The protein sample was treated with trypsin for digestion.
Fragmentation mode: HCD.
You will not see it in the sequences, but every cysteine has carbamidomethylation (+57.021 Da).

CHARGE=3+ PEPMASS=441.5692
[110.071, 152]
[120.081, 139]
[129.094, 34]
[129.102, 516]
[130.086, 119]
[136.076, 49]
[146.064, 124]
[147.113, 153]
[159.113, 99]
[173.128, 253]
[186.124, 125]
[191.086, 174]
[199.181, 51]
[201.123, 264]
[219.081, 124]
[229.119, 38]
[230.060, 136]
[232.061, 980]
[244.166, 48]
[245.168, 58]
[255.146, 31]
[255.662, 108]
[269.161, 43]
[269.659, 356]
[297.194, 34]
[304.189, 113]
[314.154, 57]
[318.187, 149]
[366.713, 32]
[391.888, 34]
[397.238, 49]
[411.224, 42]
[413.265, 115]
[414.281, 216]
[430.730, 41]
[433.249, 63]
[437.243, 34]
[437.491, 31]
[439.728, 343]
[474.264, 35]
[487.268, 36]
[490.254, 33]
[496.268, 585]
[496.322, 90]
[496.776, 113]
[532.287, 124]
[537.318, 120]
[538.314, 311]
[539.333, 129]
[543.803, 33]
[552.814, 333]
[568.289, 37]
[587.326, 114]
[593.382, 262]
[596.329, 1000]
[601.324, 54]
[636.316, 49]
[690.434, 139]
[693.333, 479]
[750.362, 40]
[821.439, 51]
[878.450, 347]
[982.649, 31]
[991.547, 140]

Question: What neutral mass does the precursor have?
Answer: 1321.686 Da. Working: subtract the proton mass 1.00728 from the m/z, then multiply by 3.

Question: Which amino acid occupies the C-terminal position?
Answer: Lysine, K.

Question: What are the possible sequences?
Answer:
#1 MSILGKGSMRDK	0.99

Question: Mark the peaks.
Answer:
129.10	y(1)-H2O
130.09	y(1)-NH3
147.11	y(1)
173.13	internal SI-CO
186.12	internal GK
191.09	a(2)
201.12	internal SI
219.08	b(2)
314.15	b(3)-H2O
411.22	y(7)^2
430.73	y(8)-H2O^2
439.73	y(8)^2
487.27	y(9)-H2O^2
496.27	y(9)^2
543.80	y(10)-H2O^2
552.81	y(10)^2
587.33	y(11)-H2O^2
596.33	y(11)^2
636.32	y(5)
693.33	y(6)
821.44	y(7)
878.45	y(8)
991.55	y(9)

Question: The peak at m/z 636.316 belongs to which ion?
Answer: At m/z 636.316 the ion is y(5), which denotes the last 5 residues (SMRDK), charge 1+.

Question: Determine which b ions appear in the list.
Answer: b2.